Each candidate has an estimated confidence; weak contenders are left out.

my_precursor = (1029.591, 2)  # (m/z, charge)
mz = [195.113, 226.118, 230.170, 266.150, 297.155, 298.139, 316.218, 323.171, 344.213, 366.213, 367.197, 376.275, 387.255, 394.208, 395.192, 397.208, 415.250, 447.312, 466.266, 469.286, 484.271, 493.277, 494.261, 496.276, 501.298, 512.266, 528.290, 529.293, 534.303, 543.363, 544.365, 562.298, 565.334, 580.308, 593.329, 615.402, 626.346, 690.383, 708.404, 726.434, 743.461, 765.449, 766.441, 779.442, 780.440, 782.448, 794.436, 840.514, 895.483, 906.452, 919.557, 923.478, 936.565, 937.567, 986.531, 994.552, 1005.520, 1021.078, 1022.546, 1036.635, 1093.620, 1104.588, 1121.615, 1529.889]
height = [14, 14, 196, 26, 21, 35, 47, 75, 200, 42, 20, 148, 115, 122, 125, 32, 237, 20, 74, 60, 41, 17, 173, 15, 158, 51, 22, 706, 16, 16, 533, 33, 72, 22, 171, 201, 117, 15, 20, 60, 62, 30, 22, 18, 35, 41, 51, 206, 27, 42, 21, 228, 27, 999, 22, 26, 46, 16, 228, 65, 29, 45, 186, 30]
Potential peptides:
#1 (tmt)-NANPPAEVVPPQAPAK(tmt): secure
PTMs: a TMT 6/10/11-plex tag on the N-terminus and a TMT 6/10/11-plex tag on K16
Calculated mass: 2057.1675 Da
Backbone bonds with an ion: 14 of 15
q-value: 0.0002
From protein: NADH dehydrogenase [ubiquinone] iron-sulfur protein 3, mitochondrial (ND-30, Q9VZU4)
Location: 249-264
Observed mass: 2057.167 Da
Peak labels:
195.113: int. PP
226.118: int. PQ
230.170: intact tag
266.150: int. PPA
297.155: int. PQA
298.139: int. PAE
316.218: a1
323.171: int. PPQ
344.213: b1
376.275: y1
387.255: a2
394.208: int. PPQA
395.192: int. PPAE
397.208: int. PAEV
415.250: b2
447.312: y2
494.261: int. PPAEV
496.276: int. PAEVV
501.298: a3
512.266: b3-NH3
529.293: b3
544.365: y3
562.298: int. PPQAPA
593.329: int. PPAEVV
615.402: y4
626.346: b4
708.404: y12-NH3 2+
726.434: y5-NH3
743.461: y5
765.449: y13 2+
766.441: a6
794.436: b6
840.514: y6
895.483: a7
906.452: b7-NH3
923.478: b7
937.567: y7
994.552: a8
1005.520: b8-NH3
1021.078: precursor-NH3 2+
1022.546: b8
1036.635: y8
1093.620: a9
1104.588: b9-NH3
1121.615: b9
1529.889: y13

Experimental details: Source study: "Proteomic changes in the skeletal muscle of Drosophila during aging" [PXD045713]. Sample species: Drosophila melanogaster. Sample details: run type: fraction series; strain: w1118; material: thorax (skeletal muscle), male; mixed conditions: age 1 week and 8 weeks; fraction: 12. Protease used: trypsin. MS/MS on Orbitrap Fusion, fragmentation by HCD.